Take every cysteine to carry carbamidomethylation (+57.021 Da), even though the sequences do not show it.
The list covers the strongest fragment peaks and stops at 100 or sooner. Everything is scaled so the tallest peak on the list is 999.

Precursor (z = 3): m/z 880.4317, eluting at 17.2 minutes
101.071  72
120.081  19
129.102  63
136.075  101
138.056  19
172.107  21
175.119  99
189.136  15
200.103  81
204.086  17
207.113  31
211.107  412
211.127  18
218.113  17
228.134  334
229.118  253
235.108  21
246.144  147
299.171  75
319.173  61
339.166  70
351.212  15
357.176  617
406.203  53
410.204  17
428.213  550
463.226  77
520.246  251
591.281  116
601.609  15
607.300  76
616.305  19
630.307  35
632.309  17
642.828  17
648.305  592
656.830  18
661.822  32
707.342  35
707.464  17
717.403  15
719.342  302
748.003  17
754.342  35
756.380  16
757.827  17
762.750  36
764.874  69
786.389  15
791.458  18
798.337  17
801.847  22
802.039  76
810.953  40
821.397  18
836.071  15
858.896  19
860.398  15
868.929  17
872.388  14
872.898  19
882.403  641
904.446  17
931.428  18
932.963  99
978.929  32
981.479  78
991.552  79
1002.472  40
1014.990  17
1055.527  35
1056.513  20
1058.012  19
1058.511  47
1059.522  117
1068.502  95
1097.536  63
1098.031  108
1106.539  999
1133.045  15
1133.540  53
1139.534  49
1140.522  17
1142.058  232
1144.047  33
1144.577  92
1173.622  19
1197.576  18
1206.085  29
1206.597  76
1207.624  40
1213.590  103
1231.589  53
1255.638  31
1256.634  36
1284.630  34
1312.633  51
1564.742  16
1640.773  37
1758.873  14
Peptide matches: {"(ac)-SVQAPSYGARPVSSAASVYAGAGGSGSR": 0.99}
Modifications: acetylation on the N-terminus
Elemental formula: C111H175N35O40
Precursor mass error: -0.1 ppm
Intensity explained: 80%
Bond coverage: 21 of 27
Taxon: Homo sapiens
Measured neutral mass: 2638.273 Da
Fragment annotation: immonium Q = 101.071, immonium Y = 136.075, internal QA-CO = 172.107, y1 = 175.119, internal QA = 200.103, internal YA-CO = 207.113, b2-H2O = 211.107, internal VQ = 228.134, b2 = 229.118, internal YA = 235.108, internal VQA = 299.171, y3 = 319.173, b3-H2O = 339.166, b3 = 357.176, y4 = 406.203, b4-H2O = 410.204, b4 = 428.213, y5 = 463.226, y6 = 520.246, y7 = 591.281, y8 = 648.305, y9 = 719.342, b16^2 = 786.389, b17-NH3^2 = 821.397, y19^2 = 868.929, y10 = 882.403, y20^2 = 904.446, y21^2 = 932.963, y11 = 981.479, y23^2 = 1058.012, y23^2 isotope = 1058.511, b10 = 1059.522, y12 = 1068.502, y24-H2O^2 = 1097.536, y24-NH3^2 = 1098.031, y24^2 = 1106.539, y25-H2O^2 = 1133.045, y25-NH3^2 = 1133.540, y13 = 1139.534, y25^2 = 1142.058, y26-NH3^2 = 1197.576, y26^2 = 1206.085, y26^2 isotope = 1206.597, b12 = 1255.638, b12 isotope = 1256.634

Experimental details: The biological source of the sample is Homo sapiens. The data were collected using HCD fragmentation.